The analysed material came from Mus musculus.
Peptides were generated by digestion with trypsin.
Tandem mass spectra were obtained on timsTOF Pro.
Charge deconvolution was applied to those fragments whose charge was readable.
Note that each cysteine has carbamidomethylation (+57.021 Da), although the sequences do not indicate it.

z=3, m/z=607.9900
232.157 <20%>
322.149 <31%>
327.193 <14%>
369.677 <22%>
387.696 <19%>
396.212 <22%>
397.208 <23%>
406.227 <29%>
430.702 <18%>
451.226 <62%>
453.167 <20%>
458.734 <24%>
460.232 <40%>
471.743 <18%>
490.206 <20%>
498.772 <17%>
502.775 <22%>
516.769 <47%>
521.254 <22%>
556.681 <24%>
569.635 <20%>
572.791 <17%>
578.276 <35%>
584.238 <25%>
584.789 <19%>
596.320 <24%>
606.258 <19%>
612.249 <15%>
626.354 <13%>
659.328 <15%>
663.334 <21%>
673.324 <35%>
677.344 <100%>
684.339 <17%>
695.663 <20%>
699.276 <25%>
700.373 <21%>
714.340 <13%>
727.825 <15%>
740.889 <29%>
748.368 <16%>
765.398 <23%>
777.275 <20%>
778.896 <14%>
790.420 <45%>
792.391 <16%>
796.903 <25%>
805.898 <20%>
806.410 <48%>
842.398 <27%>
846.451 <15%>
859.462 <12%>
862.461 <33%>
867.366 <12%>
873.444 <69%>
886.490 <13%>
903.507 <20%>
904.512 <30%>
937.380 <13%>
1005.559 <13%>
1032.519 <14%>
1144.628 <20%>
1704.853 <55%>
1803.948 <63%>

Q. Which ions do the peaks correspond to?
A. 406.227 is y4 | 521.254 is y5 | 578.276 is y6 | 677.344 is y7 | 790.420 is y8 | 903.507 is y9 | 502.775 is y10++ | 740.889 is y14++ | 460.232 is b8++ | 516.769 is b9++ | 659.328 is y7-H2O | 886.490 is y9-NH3 | 796.903 is y15-NH3++ | 1704.853 is y16-H2O | 663.334 is b6-H2O | 451.226 is b8-H2O++ | 778.896 is b15-H2O++

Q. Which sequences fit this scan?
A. VLEHTTHTLLVGDSATK
Estimated probability: 99%
Lower-ranked matches: -

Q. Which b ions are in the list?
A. b8 and b9.